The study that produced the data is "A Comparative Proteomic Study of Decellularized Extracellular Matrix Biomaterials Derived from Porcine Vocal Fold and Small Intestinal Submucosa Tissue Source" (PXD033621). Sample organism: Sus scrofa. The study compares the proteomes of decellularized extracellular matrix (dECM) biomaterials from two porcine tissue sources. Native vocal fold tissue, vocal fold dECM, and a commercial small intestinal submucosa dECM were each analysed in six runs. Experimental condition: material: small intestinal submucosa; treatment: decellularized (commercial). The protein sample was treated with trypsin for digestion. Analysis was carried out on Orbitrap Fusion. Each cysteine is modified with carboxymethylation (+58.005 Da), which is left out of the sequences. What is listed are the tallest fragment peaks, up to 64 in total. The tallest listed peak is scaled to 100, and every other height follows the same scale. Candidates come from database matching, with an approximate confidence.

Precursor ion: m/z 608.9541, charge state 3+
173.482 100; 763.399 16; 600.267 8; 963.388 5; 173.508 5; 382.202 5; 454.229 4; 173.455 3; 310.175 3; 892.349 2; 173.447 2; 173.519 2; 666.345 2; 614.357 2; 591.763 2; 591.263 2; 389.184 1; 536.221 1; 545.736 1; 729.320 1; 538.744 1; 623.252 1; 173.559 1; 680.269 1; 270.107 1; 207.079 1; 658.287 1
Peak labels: 310.175 -> y2+ +YK, 666.345 -> y6+, 763.399 -> y7+ +P, 382.202 -> y7++, 623.252 -> b5+, 680.269 -> b6+ +G, 892.349 -> b8+ +PD, 963.388 -> b9+ +A, 207.079 -> a2+, 270.107 -> internal-GPD, 389.184 -> internal-PYQ, 454.229 -> internal-PGALD, 658.287 -> internal-PYQGPD
Peptide call: M(+31.99)APYQGPDAVPGALDYK
P(correct): 0.35
Alternatives: nothing close